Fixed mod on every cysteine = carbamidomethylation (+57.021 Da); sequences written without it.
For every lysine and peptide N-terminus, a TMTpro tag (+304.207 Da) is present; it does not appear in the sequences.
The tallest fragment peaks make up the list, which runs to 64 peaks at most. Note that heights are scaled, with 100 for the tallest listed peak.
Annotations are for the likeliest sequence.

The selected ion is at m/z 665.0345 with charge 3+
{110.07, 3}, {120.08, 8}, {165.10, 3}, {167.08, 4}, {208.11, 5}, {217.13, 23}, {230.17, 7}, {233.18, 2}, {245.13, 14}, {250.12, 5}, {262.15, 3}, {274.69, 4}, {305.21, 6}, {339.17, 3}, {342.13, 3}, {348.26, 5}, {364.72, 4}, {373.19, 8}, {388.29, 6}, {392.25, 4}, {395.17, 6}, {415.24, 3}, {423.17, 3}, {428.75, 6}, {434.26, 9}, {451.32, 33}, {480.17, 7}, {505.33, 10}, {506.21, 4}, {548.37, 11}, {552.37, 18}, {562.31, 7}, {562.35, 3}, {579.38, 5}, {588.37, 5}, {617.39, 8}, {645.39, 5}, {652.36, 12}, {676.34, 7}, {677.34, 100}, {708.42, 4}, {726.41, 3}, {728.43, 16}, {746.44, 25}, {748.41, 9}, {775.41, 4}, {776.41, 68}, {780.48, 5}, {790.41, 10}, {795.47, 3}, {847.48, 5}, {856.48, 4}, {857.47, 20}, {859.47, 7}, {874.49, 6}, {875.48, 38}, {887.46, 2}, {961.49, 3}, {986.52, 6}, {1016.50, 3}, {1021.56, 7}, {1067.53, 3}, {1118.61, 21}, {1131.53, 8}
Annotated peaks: 451.32 is y1, 548.37 is y2, 274.69 is y2^2, 617.39 is y3, 746.44 is y4, 874.49 is y5, 1021.56 is y6, 1118.61 is y7, 434.26 is b1, 562.31 is b2, 677.34 is b3, 776.41 is b4, 875.48 is b5, 728.43 is y4-H2O, 364.72 is y4-H2O^2, 856.48 is y5-H2O, 428.75 is y5-H2O^2, 857.47 is b5-H2O, 748.41 is a4, 847.48 is a5, 167.08 is int S[Dehydrated]P, 217.13 is int PF-CO, 245.13 is int PF, 373.19 is int PFQ, 120.08 is Imm-F, 305.21 is intact tag
Best candidate: EQDVVPFQES[Dehydrated]PK [fairly confident, 85%]; or none of these [doubtful, 15%]
Modified residues: dehydration on S10; Formula: C78[13C]14H143N17[15N]4O27; Precursor mass error: +0.2 ppm; Matched intensity: 70%; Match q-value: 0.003; Protein: SH3 and multiple ankyrin repeat domains protein 1 (Shank1, Q9WV48); Measured neutral mass: 1992.082 Da

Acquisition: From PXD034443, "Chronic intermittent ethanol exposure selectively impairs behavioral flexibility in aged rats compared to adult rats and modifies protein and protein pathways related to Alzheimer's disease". Sample origin: Rattus norvegicus. Experimental condition: material: hippocampus; time: aged (70 weeks old at start); extract: phosphopeptide enrichment; tmt mix: ethanol gavage and water gavage rats; fraction: 4. Digestion protease: trypsin. MS/MS acquired on Q Exactive HF.